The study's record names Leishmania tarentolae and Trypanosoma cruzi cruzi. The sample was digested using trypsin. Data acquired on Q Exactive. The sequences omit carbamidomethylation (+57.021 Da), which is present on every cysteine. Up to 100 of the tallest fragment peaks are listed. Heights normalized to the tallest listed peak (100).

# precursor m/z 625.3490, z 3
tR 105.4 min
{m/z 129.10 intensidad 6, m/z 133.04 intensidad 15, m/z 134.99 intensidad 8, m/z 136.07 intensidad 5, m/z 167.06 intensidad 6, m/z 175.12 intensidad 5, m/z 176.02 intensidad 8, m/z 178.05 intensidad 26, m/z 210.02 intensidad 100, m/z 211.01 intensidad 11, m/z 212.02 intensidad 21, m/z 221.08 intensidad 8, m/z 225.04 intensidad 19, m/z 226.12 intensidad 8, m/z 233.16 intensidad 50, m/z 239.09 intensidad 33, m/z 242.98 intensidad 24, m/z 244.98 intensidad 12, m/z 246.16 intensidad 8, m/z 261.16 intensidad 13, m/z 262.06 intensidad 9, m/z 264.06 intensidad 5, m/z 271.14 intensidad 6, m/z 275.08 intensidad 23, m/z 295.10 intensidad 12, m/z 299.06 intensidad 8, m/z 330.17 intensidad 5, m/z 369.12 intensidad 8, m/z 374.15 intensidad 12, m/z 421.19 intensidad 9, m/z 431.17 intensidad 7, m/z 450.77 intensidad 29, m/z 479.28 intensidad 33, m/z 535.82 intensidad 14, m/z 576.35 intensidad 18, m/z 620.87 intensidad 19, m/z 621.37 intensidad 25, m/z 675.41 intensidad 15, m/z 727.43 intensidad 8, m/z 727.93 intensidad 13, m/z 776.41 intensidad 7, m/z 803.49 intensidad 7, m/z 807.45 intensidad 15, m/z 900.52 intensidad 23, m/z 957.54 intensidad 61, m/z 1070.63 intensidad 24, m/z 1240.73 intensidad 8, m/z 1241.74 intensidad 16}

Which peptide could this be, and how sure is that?
LFCNVGLLGPQVTTKAR
Conf.: very strong

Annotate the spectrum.
y1 (175.12), y2 (246.16), y5 (576.35), y6 (675.41), y7 (803.49), y8 (900.52), y8++ (450.77), y9 (957.54), y9++ (479.28), y10 (1070.63), y10++ (535.82), y12 (1240.73), y12++ (620.87), y14++ (727.43), y15++ (807.45), b2 (261.16), b3 (421.19), a2 (233.16), int(PQ) (226.12), int(NVG) (271.14), int(CN) (275.08), int(CNV) (374.15), int(CNVG) (431.17), immonium C(cam) (133.04), y12++ isotope (621.37), y14++ isotope (727.93)

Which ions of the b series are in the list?
b2 and b3.

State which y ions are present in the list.
y1, y2, y5, y6, y7, y8, y9, y10, y12, y14 and y15.

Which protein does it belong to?
Uncharacterized protein (ECC02_008616, A0A7J6XVE9, Trypanosoma cruzi), residues 192 to 208; the same sequence is also encoded elsewhere (other genes: 2).

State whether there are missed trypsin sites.
1, C-terminal to K15.